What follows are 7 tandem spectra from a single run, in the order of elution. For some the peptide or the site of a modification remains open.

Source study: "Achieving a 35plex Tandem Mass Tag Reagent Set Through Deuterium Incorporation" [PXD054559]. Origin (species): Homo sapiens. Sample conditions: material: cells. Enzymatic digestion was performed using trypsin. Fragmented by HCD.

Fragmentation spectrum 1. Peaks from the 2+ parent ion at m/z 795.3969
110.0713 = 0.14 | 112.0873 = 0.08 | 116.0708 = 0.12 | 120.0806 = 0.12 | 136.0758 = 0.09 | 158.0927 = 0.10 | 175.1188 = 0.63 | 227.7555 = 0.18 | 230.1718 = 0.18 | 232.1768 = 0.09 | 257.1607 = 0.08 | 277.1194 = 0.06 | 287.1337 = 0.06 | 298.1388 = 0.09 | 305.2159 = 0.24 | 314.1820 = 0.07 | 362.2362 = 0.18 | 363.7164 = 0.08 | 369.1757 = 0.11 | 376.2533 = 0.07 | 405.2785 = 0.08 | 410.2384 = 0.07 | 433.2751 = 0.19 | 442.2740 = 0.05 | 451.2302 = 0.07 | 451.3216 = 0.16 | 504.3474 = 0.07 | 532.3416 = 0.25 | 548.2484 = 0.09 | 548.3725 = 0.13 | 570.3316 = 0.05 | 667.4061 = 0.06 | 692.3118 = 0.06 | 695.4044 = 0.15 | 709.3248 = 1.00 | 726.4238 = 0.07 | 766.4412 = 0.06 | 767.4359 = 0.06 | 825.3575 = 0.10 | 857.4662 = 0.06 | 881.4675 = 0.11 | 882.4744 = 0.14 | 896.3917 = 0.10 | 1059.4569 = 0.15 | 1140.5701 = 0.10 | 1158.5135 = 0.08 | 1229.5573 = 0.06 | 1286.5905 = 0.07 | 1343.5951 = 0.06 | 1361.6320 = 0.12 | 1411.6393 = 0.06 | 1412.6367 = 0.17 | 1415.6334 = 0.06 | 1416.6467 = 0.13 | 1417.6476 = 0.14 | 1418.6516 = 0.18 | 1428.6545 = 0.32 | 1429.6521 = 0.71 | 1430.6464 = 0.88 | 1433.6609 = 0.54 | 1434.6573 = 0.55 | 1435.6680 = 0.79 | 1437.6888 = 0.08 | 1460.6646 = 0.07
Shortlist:
1. (tmtpro)-GAVYADSGNFER - 0.99
Molecular formula: C63[13C]7H105N17[15N]2O23
Monoisotopic mass: 1588.7806 Da
From protein: Protein fem-1 homolog A (FEM1A, Q9BSK4)
Protein's organism: Homo sapiens
Precursor neutral mass: 1588.779 Da
Peak identities: 112.0873 = immonium R-NH3 | 120.0806 = immonium F | 136.0758 = immonium Y | 158.0927 = y1-NH3 | 175.1188 = y1 | 287.1337 = y2-NH3 | 305.2159 = cleaved tag | 362.2362 = b1 | 405.2785 = a2 | 433.2751 = b2 | 451.2302 = y3 | 504.3474 = a3 | 532.3416 = b3 | 548.2484 = y4-NH3 | 667.4061 = a4 | 695.4044 = b4 | 709.3248 = y6 | 766.4412 = b5 | 881.4675 = b6

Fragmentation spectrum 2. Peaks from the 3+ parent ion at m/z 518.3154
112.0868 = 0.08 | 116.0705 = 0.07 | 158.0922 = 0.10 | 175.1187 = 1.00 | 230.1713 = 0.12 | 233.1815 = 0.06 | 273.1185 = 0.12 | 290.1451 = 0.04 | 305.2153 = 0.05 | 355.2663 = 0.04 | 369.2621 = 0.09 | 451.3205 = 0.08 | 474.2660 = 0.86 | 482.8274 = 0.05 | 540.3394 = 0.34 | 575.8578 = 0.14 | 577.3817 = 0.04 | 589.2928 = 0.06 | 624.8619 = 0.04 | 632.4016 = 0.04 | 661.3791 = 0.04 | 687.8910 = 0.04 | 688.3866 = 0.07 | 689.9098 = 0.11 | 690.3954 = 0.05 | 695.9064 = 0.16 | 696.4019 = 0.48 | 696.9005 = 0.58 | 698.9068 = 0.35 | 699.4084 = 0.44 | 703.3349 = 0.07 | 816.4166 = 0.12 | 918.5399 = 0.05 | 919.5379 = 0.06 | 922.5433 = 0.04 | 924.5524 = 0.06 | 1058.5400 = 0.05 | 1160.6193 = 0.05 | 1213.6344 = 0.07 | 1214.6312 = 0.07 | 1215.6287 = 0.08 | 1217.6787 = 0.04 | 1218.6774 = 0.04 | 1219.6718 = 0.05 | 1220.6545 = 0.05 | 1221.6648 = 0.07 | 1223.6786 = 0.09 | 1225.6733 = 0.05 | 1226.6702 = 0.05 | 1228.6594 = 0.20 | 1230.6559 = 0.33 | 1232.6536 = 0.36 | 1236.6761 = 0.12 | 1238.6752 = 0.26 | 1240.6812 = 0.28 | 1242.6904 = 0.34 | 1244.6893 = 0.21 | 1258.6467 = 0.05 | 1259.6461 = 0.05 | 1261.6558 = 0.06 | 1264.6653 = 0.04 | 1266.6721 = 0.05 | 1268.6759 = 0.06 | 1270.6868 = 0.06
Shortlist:
1. (tmtpro)-K(tmtpro)LNDALDR - 0.99
Molecular formula: C55[13C]14H119N15[15N]4O20
Monoisotopic mass: 1551.9230 Da
Precursor neutral mass: 1551.924 Da
Peak identities: 112.0868 = immonium R-NH3 | 158.0922 = y1-NH3 | 175.1187 = y1 | 273.1185 = y2-NH3 | 290.1451 = y2 | 305.2153 = cleaved tag | 369.2621 = b1++ | 474.2660 = y4 | 482.8274 = b3++ | 540.3394 = b4++ | 575.8578 = b5++ | 589.2928 = y5 | 632.4016 = b6++ | 689.9098 = b7++ | 703.3349 = y6 | 816.4166 = y7

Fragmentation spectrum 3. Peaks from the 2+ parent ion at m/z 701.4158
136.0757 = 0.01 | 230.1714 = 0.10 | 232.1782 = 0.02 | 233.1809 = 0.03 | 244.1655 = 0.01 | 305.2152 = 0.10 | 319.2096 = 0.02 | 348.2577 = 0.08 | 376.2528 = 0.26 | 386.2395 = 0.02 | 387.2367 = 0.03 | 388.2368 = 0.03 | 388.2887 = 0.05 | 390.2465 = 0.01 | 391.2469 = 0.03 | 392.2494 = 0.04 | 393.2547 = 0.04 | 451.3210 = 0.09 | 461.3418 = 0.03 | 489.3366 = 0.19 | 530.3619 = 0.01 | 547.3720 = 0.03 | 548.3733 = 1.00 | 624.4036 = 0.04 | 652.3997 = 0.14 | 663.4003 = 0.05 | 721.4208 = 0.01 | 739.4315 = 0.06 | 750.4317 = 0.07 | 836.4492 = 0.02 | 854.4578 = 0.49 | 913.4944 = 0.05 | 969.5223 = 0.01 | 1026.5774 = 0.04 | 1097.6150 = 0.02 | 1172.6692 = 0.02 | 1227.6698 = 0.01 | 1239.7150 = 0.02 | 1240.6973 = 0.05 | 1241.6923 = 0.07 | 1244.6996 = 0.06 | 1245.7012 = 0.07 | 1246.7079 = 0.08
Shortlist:
1. (tmtpro)-ALYSDPK(tmtpro) - 0.99
Molecular formula: C52[13C]14H106N10[15N]4O18
Monoisotopic mass: 1400.8161 Da
From protein: Retinoid-inducible serine carboxypeptidase (SCPEP1, Q9HB40)
Protein's organism: Homo sapiens
Precursor neutral mass: 1400.817 Da
Peak identities: 136.0757 = immonium Y | 305.2152 = cleaved tag | 348.2577 = a1 | 376.2528 = b1 | 451.3210 = y1 | 461.3418 = a2 | 489.3366 = b2 | 530.3619 = y2-H2O | 548.3733 = y2 | 624.4036 = a3 | 652.3997 = b3 | 663.4003 = y3 | 721.4208 = b4-H2O | 739.4315 = b4 | 750.4317 = y4 | 836.4492 = b5-H2O | 854.4578 = b5 | 913.4944 = y5 | 1026.5774 = y6

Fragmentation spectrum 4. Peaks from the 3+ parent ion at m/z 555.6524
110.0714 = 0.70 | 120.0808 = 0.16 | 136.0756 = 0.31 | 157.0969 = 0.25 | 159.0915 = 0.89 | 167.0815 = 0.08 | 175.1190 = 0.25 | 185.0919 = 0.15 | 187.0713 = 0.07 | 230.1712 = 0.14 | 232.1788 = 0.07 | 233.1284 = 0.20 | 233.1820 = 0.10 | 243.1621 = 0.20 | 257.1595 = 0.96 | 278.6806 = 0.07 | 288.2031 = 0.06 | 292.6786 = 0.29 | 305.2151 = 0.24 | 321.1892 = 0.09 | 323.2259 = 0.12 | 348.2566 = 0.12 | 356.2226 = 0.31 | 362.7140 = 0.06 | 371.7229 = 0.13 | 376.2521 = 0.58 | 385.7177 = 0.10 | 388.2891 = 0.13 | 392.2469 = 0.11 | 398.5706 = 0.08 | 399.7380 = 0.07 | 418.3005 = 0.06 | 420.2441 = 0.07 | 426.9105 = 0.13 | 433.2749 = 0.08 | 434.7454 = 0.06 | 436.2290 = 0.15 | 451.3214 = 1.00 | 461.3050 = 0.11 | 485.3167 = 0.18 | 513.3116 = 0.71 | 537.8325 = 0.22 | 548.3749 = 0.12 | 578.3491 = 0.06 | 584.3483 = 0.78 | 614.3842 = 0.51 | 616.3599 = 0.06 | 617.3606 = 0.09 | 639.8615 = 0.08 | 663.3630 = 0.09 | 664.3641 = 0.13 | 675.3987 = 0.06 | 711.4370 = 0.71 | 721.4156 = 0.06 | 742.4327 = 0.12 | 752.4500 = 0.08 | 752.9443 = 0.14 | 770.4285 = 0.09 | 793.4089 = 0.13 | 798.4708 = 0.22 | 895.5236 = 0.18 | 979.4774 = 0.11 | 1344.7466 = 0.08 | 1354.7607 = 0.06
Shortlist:
1. (tmtpro)-AHAWPSPYK(tmtpro) - 0.99
Molecular formula: C67[13C]14H119N15[15N]4O18
Monoisotopic mass: 1663.9332 Da
From protein: Retinoic acid-induced protein 3 (GPRC5A, Q8NFJ5)
Protein's organism: Homo sapiens
Precursor neutral mass: 1663.935 Da
Peak identities: 110.0714 = immonium H | 136.0756 = immonium Y | 157.0969 = int PS-CO | 159.0915 = immonium W | 167.0815 = int PS-H2O | 185.0919 = int PS | 257.1595 = b2++ | 292.6786 = b3++ | 305.2151 = cleaved tag | 348.2566 = a1 | 356.2226 = y3++ | 376.2521 = b1 | 385.7177 = b4++ | 399.7380 = y4++ | 451.3214 = y1 | 485.3167 = a2 | 513.3116 = b2 | 584.3483 = b3 | 614.3842 = y2 | 711.4370 = y3 | 742.4327 = a4 | 770.4285 = b4 | 798.4708 = y4 | 895.5236 = y5

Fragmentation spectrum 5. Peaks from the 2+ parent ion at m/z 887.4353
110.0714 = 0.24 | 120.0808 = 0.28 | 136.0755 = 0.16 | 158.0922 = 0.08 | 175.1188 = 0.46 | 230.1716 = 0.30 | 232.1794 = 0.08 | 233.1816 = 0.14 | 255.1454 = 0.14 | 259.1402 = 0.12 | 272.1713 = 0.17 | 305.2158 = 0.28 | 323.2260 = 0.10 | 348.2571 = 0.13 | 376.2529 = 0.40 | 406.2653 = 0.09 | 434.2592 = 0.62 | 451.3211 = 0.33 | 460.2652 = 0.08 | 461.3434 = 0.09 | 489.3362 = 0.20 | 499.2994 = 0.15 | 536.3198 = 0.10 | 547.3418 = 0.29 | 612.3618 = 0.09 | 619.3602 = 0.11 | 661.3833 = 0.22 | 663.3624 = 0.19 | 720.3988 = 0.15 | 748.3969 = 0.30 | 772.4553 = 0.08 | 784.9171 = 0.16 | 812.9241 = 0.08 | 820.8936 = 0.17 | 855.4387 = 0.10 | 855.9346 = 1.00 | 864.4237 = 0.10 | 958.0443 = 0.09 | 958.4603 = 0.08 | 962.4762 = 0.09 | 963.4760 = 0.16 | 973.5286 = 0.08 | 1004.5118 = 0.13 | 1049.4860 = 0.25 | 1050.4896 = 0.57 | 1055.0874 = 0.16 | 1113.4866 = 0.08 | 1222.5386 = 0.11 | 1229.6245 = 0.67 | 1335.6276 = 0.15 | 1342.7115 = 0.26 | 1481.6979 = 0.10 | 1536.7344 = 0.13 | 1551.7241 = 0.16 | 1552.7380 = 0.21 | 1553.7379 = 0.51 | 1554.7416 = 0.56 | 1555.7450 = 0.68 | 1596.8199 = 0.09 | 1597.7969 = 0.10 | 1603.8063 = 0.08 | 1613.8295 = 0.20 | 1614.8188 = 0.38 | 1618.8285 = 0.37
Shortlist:
1. (tmtpro)-AIGDGEDEM(ox)LFTR - 0.99
Molecular formula: C69[13C]7H121N17[15N]2O27S
Monoisotopic mass: 1772.8576 Da
From protein: Insulin receptor substrate 4 (IRS4, O14654)
Protein's organism: Homo sapiens
Precursor neutral mass: 1772.856 Da
Peak identities: 120.0808 = immonium F | 158.0922 = y1-NH3 | 175.1188 = y1 | 259.1402 = y2-NH3 | 305.2158 = cleaved tag | 348.2571 = a1 | 376.2529 = b1 | 461.3434 = a2 | 489.3362 = b2 | 536.3198 = y4 | 619.3602 = y5-CH4SO | 661.3833 = b4 | 748.3969 = y6-CH4SO | 855.4387 = precursor-CH4SO++ | 962.4762 = b7 | 1049.4860 = y9-CH4SO | 1113.4866 = y9

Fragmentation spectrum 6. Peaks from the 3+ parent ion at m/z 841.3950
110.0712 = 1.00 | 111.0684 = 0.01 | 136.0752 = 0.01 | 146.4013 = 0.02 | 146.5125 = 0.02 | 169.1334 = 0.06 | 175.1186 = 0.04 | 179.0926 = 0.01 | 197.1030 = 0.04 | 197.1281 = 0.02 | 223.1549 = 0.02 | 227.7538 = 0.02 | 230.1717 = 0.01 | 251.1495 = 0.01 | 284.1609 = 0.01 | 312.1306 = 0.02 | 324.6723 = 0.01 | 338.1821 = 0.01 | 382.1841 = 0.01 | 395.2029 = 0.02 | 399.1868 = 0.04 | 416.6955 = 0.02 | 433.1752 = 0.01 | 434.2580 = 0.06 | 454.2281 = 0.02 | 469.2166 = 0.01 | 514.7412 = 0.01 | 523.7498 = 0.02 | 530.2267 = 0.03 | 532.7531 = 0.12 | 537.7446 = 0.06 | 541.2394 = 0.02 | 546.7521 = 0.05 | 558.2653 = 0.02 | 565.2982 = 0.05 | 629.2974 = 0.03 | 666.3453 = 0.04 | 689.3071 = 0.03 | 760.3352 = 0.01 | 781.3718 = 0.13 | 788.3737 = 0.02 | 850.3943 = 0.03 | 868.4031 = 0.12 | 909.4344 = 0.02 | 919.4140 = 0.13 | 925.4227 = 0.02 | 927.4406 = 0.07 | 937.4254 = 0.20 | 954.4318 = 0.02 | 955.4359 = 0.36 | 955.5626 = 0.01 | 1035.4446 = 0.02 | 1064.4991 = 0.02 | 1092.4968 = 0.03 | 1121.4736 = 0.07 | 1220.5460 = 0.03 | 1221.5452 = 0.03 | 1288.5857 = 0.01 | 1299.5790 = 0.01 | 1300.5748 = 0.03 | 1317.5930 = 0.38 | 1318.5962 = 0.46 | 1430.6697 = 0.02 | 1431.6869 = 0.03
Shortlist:
1. (tmtpro)-EMTDSSHIPVSDMVMYGYR - 0.99
Molecular formula: C102[13C]7H169N25[15N]2O35S3
Monoisotopic mass: 2521.1612 Da
From protein: Bifunctional polynucleotide phosphatase/kinase (PNKP, Q96T60)
Protein's organism: Homo sapiens
Precursor neutral mass: 2521.163 Da
Peak identities: 110.0712 = immonium H | 136.0752 = immonium Y | 169.1334 = int PV-CO | 175.1186 = y1 | 197.1281 = int PV | 223.1549 = int HI-CO | 251.1495 = int HI | 284.1609 = int PVS | 312.1306 = int SSH | 338.1821 = y2 | 395.2029 = y3 | 399.1868 = int PVSD | 433.1752 = int VSDM | 434.2580 = b1 | 530.2267 = int PVSDM | 537.7446 = b7-H2O++ | 541.2394 = y4-NH3 | 546.7521 = b7++ | 558.2653 = y4 | 565.2982 = b2 | 629.2974 = int PVSDMV | 666.3453 = b3 | 689.3071 = y5 | 781.3718 = b4 | 788.3737 = y6 | 850.3943 = b5-H2O | 868.4031 = b5 | 919.4140 = y7 | 927.4406 = a6 | 937.4254 = b6-H2O | 955.4359 = b6 | 1064.4991 = b16++ | 1092.4968 = b7 | 1121.4736 = y9 | 1220.5460 = y10 | 1221.5452 = y10 isotope | 1299.5790 = y11-H2O | 1300.5748 = y11-NH3 | 1317.5930 = y11 | 1318.5962 = y11 isotope | 1430.6697 = y12

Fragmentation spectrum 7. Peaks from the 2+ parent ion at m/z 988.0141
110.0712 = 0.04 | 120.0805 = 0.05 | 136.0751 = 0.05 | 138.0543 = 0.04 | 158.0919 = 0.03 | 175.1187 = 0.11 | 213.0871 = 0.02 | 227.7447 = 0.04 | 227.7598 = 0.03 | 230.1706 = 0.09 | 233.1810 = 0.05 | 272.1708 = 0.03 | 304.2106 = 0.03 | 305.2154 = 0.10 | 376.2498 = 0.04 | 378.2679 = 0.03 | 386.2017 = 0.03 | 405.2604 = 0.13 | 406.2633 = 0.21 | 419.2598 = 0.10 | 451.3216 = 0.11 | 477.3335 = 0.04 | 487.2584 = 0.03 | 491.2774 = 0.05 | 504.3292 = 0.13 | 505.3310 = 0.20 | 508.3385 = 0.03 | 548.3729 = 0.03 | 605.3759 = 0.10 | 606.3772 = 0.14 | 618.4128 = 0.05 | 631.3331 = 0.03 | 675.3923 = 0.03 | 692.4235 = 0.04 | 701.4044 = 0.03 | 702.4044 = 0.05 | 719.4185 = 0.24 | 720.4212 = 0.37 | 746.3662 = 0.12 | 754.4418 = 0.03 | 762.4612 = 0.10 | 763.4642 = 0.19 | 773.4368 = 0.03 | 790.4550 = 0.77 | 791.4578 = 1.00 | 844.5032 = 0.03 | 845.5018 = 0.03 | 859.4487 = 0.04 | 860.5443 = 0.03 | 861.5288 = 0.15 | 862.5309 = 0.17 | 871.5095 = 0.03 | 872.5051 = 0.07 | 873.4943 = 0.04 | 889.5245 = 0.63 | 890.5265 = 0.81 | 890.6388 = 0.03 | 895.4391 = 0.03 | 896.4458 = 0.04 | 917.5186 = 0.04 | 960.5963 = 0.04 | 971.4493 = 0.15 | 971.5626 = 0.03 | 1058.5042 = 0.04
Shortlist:
1. (tmtpro)-ADQFEYVM(ox)YGK(tmtpro) - 0.60
2. (tmtpro)-AFSRGGSLESRSSSSR - 0.10
The fragments do not clearly separate these candidates.
Precursor neutral mass: 1974.014 Da
Peak identities (best match): 120.0805 = immonium F | 136.0751 = immonium Y | 305.2154 = cleaved tag | 376.2498 = b1 | 451.3216 = y1 | 491.2774 = b2 | 508.3385 = y2 | 754.4418 = y4-CH4SO | 895.4391 = b5 | 917.5186 = y5 | 1058.5042 = b6